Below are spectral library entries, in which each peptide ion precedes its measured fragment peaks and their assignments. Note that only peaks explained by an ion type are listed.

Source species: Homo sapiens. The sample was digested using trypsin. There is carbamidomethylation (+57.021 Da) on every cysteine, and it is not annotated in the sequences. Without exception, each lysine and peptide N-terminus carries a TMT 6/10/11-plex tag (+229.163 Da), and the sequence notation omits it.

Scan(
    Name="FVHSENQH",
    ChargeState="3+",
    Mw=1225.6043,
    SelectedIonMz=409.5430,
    mass=[101.071, 110.072, 156.077, 217.082, 225.098, 230.170, 267.109, 307.187, 341.696, 349.243, 350.701, 377.239, 448.312, 476.307, 613.368],
    abundance=[1, 100, 12, 2, 5, 10, 2, 3, 2, 5, 2, 17, 5, 15, 2],
    annotation=["imm Q", "imm H", "y1", "int(SE)", "int(HS)", "whole tag", "y2-NH3", "b3++", "b4-H2O++", "a1", "b4++", "b1", "a2", "b2", "b3"]
)
Certainty: fairly high

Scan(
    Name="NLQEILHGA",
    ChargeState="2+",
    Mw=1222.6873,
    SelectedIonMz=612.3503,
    mass=[110.072, 230.170, 251.150, 284.135, 397.217, 457.294, 585.357, 686.400, 714.400, 827.482, 940.563],
    abundance=[100, 46, 10, 17, 9, 11, 18, 18, 72, 38, 12],
    annotation=["imm H", "whole tag", "int(LH)", "y3", "y4", "b2", "b3", "a4", "b4", "b5", "b6"]
)
Certainty: high